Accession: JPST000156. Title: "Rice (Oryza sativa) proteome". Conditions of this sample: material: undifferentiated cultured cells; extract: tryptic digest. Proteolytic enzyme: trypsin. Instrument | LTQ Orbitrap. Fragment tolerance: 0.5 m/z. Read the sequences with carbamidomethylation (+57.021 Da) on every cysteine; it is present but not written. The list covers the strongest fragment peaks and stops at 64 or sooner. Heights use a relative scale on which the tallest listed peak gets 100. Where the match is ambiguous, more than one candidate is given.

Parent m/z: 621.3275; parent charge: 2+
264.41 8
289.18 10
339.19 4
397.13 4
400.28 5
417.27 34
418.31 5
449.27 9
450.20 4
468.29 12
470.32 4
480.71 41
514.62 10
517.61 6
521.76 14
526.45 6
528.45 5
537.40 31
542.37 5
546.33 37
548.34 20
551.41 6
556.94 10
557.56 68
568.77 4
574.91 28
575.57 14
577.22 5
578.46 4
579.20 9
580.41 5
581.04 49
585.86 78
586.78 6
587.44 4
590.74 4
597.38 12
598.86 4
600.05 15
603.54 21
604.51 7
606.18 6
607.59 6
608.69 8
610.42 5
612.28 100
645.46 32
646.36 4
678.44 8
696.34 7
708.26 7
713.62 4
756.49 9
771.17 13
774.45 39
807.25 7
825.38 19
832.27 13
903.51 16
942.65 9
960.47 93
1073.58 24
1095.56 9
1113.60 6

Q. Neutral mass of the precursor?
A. 1240.640 Da = 2 × (m/z − 1.00728).

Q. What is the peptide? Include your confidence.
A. APIGEEVEGGRK [99%]

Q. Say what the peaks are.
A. [(417.27, "y4"), (546.33, "y5"), (645.46, "y6"), (774.45, "y7"), (903.51, "y8"), (960.47, "y9"), (480.71, "y9^2"), (1073.58, "y10"), (537.40, "y10^2"), (585.86, "y11^2"), (339.19, "b4"), (468.29, "b5"), (597.38, "b6"), (696.34, "b7"), (825.38, "b8"), (1095.56, "b11"), (548.34, "b11^2"), (400.28, "y4-NH3"), (756.49, "y7-H2O"), (678.44, "b7-H2O"), (612.28, "p-H2O^2"), (418.31, "y4 isotope"), (646.36, "y6 isotope")]

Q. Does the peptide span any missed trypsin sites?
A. Yes: after R11 (1 in all).